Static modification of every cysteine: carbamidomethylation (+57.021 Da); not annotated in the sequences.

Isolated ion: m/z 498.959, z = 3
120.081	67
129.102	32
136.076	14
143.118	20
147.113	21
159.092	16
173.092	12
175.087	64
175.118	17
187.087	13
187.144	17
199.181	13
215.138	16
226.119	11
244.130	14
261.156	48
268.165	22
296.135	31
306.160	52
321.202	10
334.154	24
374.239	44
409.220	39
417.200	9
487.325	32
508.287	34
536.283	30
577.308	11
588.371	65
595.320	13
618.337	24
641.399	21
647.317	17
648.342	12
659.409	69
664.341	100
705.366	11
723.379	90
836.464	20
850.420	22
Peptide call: SAHLVSAGLATLLNK
Chance of being right: 99%
Modified residues: none | Molecular formula: C66H115N19O20 | Cleavages seen: 11 of 14 | Protein's organism: Psylliodes chrysocephalus
Matched peaks: 129.10 (y1-H2O) | 147.11 (y1) | 173.09 (internal-AT) | 187.14 (internal-TL-CO) | 215.14 (internal-TL) | 244.13 (y2-NH3) | 261.16 (y2) | 296.14 (b3) | 321.20 (y6-H2O(2+)) | 374.24 (y3) | 409.22 (b4) | 487.33 (y4) | 508.29 (b5) | 577.31 (b6-H2O) | 588.37 (y5) | 595.32 (b6) | 641.40 (y6-H2O) | 648.34 (b7-H2O) | 659.41 (y6) | 705.37 (b8-H2O) | 723.38 (b8) | 836.46 (b9)

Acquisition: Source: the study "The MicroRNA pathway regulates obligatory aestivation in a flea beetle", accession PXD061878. organism=Psylliodes chrysocephalus. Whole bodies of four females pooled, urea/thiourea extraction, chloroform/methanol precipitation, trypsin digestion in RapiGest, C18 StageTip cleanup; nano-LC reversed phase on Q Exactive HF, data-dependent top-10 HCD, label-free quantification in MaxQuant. Sample conditions: material: whole body, adult females (pool of 4). Protease used: trypsin. Precursors were fragmented using HCD.